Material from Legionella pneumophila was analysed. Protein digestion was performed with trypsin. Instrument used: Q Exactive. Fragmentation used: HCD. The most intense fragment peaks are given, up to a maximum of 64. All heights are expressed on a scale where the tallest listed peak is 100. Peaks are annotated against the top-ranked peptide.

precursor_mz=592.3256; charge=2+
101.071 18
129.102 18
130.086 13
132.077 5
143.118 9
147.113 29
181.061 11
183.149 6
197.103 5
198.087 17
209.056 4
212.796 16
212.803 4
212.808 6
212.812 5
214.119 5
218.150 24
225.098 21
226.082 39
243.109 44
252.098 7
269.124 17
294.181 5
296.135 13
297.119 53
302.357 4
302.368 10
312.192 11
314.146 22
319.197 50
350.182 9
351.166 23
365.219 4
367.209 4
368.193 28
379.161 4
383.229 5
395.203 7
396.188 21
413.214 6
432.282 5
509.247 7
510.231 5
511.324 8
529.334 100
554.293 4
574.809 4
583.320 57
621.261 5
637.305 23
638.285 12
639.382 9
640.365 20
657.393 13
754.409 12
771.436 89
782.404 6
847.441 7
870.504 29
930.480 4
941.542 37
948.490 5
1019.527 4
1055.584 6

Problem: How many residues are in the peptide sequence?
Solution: 11 residues in total.

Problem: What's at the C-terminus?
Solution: Lysine (K).

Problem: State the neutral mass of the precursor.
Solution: Result 1182.637 Da; calc: (m/z − 1.00728) × 2.

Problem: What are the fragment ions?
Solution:
147.113,y1
218.150,y2
319.197,y3
432.282,y4
529.334,y5
657.393,y6
771.436,y7
870.504,y8
941.542,y9
1055.584,y10
243.109,b2
314.146,b3
413.214,b4
129.102,y1-18
130.086,y1-17
511.324,y5-18
639.382,y6-18
640.365,y6-17
754.409,y7-17
225.098,b2-18
226.082,b2-17
296.135,b3-18
297.119,b3-17
395.203,b4-18
396.188,b4-17
509.247,b5-18
510.231,b5-17
637.305,b6-18
638.285,b6-17
847.441,b8-18
948.490,b9-18
1019.527,b10-18
101.071,a1
583.320,prec-18^2
214.119,int VN
294.181,int PIT-18
312.192,int PIT
383.229,int PITA

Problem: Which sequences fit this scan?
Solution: QNAVNQPITAK
Conf.: 99%

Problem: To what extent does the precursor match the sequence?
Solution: The expected m/z is 592.3251, making the error +0.8 ppm.